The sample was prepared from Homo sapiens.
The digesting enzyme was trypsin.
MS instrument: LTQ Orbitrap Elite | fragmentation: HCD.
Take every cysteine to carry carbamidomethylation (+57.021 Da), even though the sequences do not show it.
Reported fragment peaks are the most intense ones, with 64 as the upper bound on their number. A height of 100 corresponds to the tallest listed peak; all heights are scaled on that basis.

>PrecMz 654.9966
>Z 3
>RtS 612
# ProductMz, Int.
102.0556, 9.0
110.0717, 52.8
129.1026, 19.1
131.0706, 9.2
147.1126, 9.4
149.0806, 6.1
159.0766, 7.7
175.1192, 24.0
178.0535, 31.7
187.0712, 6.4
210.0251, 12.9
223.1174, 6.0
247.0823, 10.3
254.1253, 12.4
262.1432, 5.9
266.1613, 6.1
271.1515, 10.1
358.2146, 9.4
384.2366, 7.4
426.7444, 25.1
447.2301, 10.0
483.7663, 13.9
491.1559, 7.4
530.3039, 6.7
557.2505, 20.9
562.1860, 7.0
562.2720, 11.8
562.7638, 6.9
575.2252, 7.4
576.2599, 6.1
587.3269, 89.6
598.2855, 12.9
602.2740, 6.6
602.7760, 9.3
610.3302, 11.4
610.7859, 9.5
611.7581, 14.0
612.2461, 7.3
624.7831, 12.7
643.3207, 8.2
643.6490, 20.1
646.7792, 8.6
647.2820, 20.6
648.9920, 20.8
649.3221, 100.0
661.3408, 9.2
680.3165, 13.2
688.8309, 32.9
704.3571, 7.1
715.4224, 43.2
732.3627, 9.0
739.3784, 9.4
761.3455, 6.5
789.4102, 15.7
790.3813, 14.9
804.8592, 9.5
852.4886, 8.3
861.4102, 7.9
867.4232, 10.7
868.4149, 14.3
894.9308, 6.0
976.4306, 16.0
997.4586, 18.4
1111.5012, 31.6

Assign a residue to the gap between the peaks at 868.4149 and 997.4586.
The match is glutamate (E): gap 129.0437, residue mass 129.0426.

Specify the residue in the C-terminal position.
Arginine, written R.

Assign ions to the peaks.
Imm-E at 102.06 | Imm-H at 110.07 | y(1) at 175.12 | b(2)-NH3 at 254.13 | int HK at 266.16 | b(2) at 271.15 | y(6)++ at 358.21 | b(3) at 384.24 | y(7)++ at 426.74 | y(8)++ at 483.77 | y(4) at 530.30 | y(5) at 587.33 | b(5) at 610.33 | b(10)++ at 624.78 | prec-H2O+++ at 648.99 | prec-NH3+++ at 649.32 | b(11)-NH3++ at 680.32 | b(11)++ at 688.83 | y(6) at 715.42 | b(6) at 739.38 | y(13)++ at 790.38 | y(7) at 852.49 | b(7) at 868.41 | b(15)++ at 894.93 | b(8) at 997.46 | b(9) at 1111.50

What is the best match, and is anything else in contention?
NRLPEEEENHKGNLQR
Assignment confidence: 99%